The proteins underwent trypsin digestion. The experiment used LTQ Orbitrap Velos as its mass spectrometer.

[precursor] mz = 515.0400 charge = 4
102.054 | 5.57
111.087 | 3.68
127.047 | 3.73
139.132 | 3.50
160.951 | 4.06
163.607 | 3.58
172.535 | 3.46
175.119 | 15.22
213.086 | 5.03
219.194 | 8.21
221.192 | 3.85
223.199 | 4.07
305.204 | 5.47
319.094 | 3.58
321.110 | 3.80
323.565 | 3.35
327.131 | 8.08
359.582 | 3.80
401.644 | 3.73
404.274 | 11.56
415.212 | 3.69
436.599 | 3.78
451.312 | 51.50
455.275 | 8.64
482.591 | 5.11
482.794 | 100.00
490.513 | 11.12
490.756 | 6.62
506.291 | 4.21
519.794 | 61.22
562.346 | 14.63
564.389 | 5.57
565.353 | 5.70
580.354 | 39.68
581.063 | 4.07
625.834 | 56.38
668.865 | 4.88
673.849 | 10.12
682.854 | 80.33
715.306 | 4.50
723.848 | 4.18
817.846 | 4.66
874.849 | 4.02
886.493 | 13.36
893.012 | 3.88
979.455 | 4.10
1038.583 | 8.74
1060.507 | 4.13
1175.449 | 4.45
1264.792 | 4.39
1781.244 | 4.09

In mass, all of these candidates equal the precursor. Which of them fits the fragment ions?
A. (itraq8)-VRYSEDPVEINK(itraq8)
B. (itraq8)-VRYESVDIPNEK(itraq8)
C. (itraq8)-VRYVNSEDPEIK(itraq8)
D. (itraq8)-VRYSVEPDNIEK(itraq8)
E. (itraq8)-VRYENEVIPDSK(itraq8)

(D)

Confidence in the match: 0.99
Explained peaks:
  102.054 imm(E)
  213.086 int(PD)
  404.274 b1
  451.312 y1
  455.275 b5++
  519.794 b6++
  562.346 y2-H2O
  580.354 y2
  625.834 b8++
  673.849 b9-H2O++
  682.854 b9++
  1038.583 b6